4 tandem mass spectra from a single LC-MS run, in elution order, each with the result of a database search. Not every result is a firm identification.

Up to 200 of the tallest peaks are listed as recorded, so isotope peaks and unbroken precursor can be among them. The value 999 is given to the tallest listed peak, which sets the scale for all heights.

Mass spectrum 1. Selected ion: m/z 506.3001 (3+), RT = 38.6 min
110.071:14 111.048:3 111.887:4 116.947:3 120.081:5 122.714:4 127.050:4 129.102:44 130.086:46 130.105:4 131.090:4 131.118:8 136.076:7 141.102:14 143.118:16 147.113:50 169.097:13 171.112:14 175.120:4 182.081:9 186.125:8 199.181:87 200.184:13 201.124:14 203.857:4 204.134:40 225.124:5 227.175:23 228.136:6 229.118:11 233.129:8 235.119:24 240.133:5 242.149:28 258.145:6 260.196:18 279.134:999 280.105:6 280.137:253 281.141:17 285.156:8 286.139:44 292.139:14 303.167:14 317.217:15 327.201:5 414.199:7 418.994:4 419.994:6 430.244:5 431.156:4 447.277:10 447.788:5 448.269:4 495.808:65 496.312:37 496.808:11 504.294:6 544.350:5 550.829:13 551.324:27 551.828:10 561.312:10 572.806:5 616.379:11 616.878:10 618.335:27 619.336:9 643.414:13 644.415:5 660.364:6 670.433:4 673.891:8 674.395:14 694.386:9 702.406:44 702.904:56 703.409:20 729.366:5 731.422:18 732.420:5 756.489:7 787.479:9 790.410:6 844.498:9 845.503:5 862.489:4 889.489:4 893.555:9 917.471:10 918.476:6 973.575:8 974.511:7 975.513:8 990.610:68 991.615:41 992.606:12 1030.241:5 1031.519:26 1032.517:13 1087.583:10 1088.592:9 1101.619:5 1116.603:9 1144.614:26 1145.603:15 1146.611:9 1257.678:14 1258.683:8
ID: IGDLQPH(cam)IVNLLK
Confidence in the match: less likely
Fragment ions: y1 (147.11), y2 (260.20), y7 (893.56), y7²⁺ (447.28), y8 (990.61), y8²⁺ (495.81), y10²⁺ (616.38), y11²⁺ (673.89), y12²⁺ (702.41), b2 (171.11), b3 (286.14), b10 (1144.61), b10²⁺ (572.81), b11 (1257.68), y1-H2O (129.10), y1-NH3 (130.09), y8-NH3 (973.58), y9-NH3²⁺ (551.32), a2 (143.12), a3 (258.15), int. IVN (327.20), int. GDLQ (414.20), int. PH(cam)IV (504.29), int. PH(cam)IVN (618.34), int. PH(cam)IVNL (731.42), H immonium (110.07), y1-H2O iso1 (130.11), y1-NH3 iso1 (131.09), y8²⁺ iso1 (496.31), y8²⁺ iso2 (496.81), y9-NH3²⁺ iso1 (551.83), y10²⁺ iso1 (616.88), int. PH(cam)IVN iso1 (619.34), y12²⁺ iso1 (702.90), y12²⁺ iso2 (703.41), int. PH(cam)IVNL iso1 (732.42), y8 iso1 (991.62), b11 iso1 (1258.68)

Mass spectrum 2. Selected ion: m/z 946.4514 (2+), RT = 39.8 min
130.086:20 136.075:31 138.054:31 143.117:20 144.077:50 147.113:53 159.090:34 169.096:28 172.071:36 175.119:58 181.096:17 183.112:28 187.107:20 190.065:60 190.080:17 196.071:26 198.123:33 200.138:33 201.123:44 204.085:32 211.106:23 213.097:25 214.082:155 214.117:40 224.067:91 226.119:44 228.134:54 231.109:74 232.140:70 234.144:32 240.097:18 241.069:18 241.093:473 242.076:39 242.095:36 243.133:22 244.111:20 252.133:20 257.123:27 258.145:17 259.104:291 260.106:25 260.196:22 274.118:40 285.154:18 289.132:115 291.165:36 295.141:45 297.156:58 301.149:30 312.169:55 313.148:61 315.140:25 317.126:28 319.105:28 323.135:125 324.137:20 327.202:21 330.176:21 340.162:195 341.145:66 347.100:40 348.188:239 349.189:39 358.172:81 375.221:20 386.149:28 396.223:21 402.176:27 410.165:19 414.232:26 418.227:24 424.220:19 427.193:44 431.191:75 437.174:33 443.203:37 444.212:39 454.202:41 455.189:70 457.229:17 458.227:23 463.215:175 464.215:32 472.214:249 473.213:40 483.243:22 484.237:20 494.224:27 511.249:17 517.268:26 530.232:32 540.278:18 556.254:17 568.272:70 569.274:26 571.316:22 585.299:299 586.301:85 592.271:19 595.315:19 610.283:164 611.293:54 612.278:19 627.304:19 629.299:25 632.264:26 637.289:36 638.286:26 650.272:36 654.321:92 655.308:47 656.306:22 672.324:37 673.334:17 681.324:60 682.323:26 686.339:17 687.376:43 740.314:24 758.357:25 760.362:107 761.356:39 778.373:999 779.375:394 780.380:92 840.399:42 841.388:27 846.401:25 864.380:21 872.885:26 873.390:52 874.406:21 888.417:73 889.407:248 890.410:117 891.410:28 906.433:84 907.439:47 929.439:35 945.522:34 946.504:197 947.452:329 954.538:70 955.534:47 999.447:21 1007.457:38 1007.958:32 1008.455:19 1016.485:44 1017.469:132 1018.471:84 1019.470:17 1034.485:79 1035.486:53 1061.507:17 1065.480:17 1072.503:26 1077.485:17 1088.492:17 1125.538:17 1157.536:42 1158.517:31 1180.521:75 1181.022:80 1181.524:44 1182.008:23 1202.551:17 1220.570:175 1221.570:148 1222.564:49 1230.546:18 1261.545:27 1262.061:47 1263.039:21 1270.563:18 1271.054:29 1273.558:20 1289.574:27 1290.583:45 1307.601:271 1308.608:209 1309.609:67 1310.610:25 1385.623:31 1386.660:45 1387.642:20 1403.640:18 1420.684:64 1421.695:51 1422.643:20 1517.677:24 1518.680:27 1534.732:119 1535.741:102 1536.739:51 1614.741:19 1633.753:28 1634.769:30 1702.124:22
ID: (cam)-NSVNLSWQQPAFDGGSK
Confidence in the match: highly likely
Fragment ions: y1 (147.11), y2 (234.14), y3 (291.17), y4 (348.19), y5 (463.22), y6 (610.28), y7 (681.32), y8 (778.37), y9 (906.43), y10 (1034.49), y11 (1220.57), y12 (1307.60), y13 (1420.68), y14 (1534.73), b1 (172.07), b2 (259.10), b3 (358.17), b4 (472.21), b5 (585.30), y1-NH3 (130.09), y6-H2O (592.27), y8-H2O (760.36), y9-H2O (888.42), y9-NH3 (889.41), y10-H2O (1016.49), y10-NH3 (1017.47), y11-H2O (1202.55), y12-NH3 (1290.58), b2-H2O (241.09), b2-NH3 (242.08), b3-H2O (340.16), b3-NH3 (341.15), b4-H2O (454.20), b4-NH3 (455.19), b5-NH3 (568.27), b6-H2O (654.32), b6-NH3 (655.31), b7-H2O (840.40), b7-NH3 (841.39), a1 (144.08), a2 (231.11), a3 (330.18), int. PA (169.10), int. LS-H2O (183.11), int. SV (187.11), int. QP-CO (198.12), int. NL-CO (200.14), int. LS (201.12), int. VN (214.12), int. QP (226.12), int. NL (228.13), int. QQ (257.12), int. SW (274.12), int. QPA (297.16), int. SVN (301.15), int. VNL (327.20), int. SWQ (402.18), int. SVNL (414.23), int. PAFD (431.19), int. WQQ (443.20), int. SWQQ (530.23), W immonium (159.09), b2-H2O iso1 (242.10), b2 iso1 (260.11), y4 iso1 (349.19), y5 iso1 (464.22), b5-NH3 iso1 (569.27), b5 iso1 (586.30), b6-NH3 iso1 (656.31), y7 iso1 (682.32), y8 iso1 (779.38), y8 iso2 (780.38), y9-NH3 iso1 (890.41), y9-NH3 iso2 (891.41), y9 iso1 (907.44), y10-NH3 iso1 (1018.47), y10-NH3 iso2 (1019.47), y10 iso1 (1035.49), y11 iso1 (1221.57), y11 iso2 (1222.56), y12 iso1 (1308.61), y12 iso2 (1309.61), y12 iso3 (1310.61), y13 iso1 (1421.70), y14 iso1 (1535.74), y14 iso2 (1536.74)

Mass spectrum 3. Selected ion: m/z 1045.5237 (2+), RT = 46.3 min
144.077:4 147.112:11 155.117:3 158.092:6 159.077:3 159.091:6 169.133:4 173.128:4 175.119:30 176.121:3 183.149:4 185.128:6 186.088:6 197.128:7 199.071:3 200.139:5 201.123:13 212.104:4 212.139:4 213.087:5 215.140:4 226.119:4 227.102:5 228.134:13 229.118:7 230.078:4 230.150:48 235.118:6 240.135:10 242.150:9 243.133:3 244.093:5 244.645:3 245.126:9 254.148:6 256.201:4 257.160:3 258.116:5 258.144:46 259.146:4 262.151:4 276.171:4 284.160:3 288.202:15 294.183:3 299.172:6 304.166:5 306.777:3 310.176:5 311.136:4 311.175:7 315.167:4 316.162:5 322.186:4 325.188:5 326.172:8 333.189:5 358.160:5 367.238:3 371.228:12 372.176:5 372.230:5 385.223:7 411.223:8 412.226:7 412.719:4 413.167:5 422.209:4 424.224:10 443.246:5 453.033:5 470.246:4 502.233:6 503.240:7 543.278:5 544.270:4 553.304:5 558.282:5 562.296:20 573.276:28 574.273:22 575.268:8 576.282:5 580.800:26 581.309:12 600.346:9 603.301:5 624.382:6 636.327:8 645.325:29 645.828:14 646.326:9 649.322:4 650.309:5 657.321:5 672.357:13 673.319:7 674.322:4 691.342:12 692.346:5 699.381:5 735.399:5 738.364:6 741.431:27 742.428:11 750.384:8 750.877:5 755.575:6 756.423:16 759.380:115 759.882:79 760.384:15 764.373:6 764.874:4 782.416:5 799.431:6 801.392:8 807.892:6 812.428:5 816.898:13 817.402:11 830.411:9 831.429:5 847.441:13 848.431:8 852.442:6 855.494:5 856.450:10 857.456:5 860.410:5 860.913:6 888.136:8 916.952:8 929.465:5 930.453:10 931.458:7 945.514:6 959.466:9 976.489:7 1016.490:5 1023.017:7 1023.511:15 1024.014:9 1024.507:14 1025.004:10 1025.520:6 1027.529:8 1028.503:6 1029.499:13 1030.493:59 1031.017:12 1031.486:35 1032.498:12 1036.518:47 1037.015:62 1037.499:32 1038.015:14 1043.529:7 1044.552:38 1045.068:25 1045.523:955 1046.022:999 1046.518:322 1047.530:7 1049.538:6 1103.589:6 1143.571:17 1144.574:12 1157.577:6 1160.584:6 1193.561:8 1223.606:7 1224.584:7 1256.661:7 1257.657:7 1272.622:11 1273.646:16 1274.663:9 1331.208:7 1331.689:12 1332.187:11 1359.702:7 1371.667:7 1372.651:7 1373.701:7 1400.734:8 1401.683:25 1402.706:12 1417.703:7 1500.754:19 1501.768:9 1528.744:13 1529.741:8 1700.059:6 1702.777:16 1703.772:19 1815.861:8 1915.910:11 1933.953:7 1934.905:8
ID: (cam)-SLLSDVEELAERETQASR
Confidence in the match: about even
Fragment ions: y1 (175.12), y2 (262.15), y3 (333.19), y5 (562.30), y6 (691.34), y7 (847.44), y8 (976.49), y10 (1160.58), y10²⁺ (580.80), y11²⁺ (645.33), y13²⁺ (759.38), y14²⁺ (816.90), y15²⁺ (860.41), y16²⁺ (916.95), b2 (258.14), b3 (371.23), b5 (573.28), b6 (672.36), b7 (801.39), b8 (930.45), b9 (1043.53), b13 (1528.74), b17 (1915.91), y1-NH3 (158.09), y2-NH3 (245.13), y3-NH3 (316.16), y6-H2O (673.32), y7-NH3 (830.41), y8-NH3 (959.47), y9-H2O (1029.50), y9-NH3 (1030.49), y10-NH3 (1143.57), y11-NH3 (1272.62), y11-H2O²⁺ (636.33), y12-NH3 (1401.68), y13-NH3 (1500.75), y13-H2O²⁺ (750.38), y14-H2O²⁺ (807.89), y15-NH3 (1702.78), y16-NH3 (1815.86), b2-H2O (240.14), a2 (230.15), precursor-H2O²⁺ (1036.52), precursor²⁺ (1045.52), int. AS (159.08), int. LS-CO (173.13), int. LA (185.13), int. LS (201.12), int. EL-CO (215.14), int. VE (229.12), int. EL (243.13), int. VEE (358.16), int. EEL (372.18), y1 iso1 (176.12), b2 iso1 (259.15), b3 iso1 (372.23), y11²⁺ iso1 (645.83), y11²⁺ iso2 (646.33), y6-H2O iso1 (674.32), y6 iso1 (692.35), y13²⁺ iso1 (759.88), y13²⁺ iso2 (760.38), y14²⁺ iso1 (817.40), y15²⁺ iso1 (860.91), b8 iso1 (931.46), precursor-H2O²⁺ iso1 (1037.02), precursor²⁺ iso1 (1046.02), precursor²⁺ iso2 (1046.52), y10-NH3 iso1 (1144.57), y13-NH3 iso1 (1501.77), b13 iso1 (1529.74), y15-NH3 iso1 (1703.77)

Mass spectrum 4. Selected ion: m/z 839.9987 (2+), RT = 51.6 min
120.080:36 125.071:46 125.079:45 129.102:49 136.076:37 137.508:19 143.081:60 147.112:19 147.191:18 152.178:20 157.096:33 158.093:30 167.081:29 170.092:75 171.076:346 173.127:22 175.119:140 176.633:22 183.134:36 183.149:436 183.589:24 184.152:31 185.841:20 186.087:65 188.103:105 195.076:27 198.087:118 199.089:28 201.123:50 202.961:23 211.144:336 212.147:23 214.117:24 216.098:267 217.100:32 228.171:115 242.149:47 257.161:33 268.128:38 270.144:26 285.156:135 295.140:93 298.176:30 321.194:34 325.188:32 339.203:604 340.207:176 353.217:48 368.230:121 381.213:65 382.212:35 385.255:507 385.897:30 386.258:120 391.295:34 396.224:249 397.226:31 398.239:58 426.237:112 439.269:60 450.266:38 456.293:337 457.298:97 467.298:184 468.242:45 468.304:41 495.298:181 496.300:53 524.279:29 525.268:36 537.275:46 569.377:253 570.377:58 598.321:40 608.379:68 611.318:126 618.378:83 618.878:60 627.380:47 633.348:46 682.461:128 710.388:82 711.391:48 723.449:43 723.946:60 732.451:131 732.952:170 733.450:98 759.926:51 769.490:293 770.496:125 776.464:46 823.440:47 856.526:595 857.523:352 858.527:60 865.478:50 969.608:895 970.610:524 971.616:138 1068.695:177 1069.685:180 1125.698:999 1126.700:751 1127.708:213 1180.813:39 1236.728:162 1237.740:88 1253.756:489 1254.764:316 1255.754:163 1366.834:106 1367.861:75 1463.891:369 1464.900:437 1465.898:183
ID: (cam)-ASPLQGVLSSLLAPLR
Confidence in the match: more likely than not
Fragment ions: y1 (175.12), y3 (385.26), y4 (456.29), y5 (569.38), y6 (682.46), y7 (769.49), y8 (856.53), y9 (969.61), y11 (1125.70), y12 (1253.76), y12²⁺ (627.38), y13 (1366.83), y14 (1463.89), y14²⁺ (732.45), b2 (216.10), b4 (426.24), b6 (611.32), b7 (710.39), y1-NH3 (158.09), y3-NH3 (368.23), y4-NH3 (439.27), y12-NH3 (1236.73), y12-H2O²⁺ (618.38), y14-H2O²⁺ (723.45), b2-H2O (198.09), b3-H2O (295.14), a2 (188.10), a3 (285.16), a4 (398.24), int. GV-CO (129.10), int. GV (157.10), int. LS-CO (173.13), int. PL-CO (183.15), int. QG (186.09), int. LS (201.12), int. PL (211.14), int. LQ (242.15), int. SPL (298.18), int. PLQ (339.20), int. PLQG (396.22), int. PLQGVL (608.38), int. PL-CO iso1 (184.15), b2-H2O iso1 (199.09), int. PL iso1 (212.15), b2 iso1 (217.10), int. PLQ iso1 (340.21), y3 iso1 (386.26), int. PLQG iso1 (397.23), y4 iso1 (457.30), y5 iso1 (570.38), y12-H2O²⁺ iso1 (618.88), b7 iso1 (711.39), y14-H2O²⁺ iso1 (723.95), y14²⁺ iso1 (732.95), y14²⁺ iso2 (733.45), y7 iso1 (770.50), y8 iso1 (857.52), y8 iso2 (858.53), y9 iso1 (970.61), y9 iso2 (971.62), y11 iso1 (1126.70), y11 iso2 (1127.71), y12-NH3 iso1 (1237.74), y12 iso1 (1254.76), y14 iso1 (1464.90), y14 iso2 (1465.90)

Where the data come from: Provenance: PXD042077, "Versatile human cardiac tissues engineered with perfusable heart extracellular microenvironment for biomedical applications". Sample source (organism): Sus scrofa domesticus. Sample details: material: decellularized heart extracellular matrix hydrogel. Proteolytic enzyme: trypsin. Data were collected with HCD fragmentation on Q Exactive HF.